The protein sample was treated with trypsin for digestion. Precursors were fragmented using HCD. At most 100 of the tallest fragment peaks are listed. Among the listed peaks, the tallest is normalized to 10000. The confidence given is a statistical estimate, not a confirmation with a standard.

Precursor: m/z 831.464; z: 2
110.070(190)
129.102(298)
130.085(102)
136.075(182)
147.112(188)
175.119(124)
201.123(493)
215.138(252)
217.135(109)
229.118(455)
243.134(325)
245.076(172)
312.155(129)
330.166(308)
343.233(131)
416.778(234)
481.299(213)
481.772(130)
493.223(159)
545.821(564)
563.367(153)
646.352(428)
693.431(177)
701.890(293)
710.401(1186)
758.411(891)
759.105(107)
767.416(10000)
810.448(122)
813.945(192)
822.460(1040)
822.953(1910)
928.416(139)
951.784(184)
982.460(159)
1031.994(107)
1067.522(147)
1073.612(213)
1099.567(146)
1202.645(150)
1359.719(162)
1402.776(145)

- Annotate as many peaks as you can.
  129.102 -> y1-H2O, 130.085 -> y1-NH3, 147.112 -> y1, 215.138 -> a2, 243.134 -> b2, 312.155 -> b3-H2O, 330.166 -> b3, 416.778 -> y6++, 481.299 -> y7++, 545.821 -> y8++, 563.367 -> y4, 701.890 -> y11-NH3++, 710.401 -> y11++, 758.411 -> b12++, 822.460 -> precursor-H2O++, 822.953 -> precursor-NH3++, 1073.612 -> y8-NH3, 1099.567 -> b9, 1202.645 -> y9-NH3, 1359.719 -> b11, 1402.776 -> y11-NH3

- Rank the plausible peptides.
  1. IESLEEEIRFLRK 0.99

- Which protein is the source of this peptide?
  Glial fibrillary acidic protein (GFAP, P14136), residues 190 to 202.

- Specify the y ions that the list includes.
  y1, y4, y6, y7, y8 and y11.

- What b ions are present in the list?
  b2, b3, b9, b11 and b12.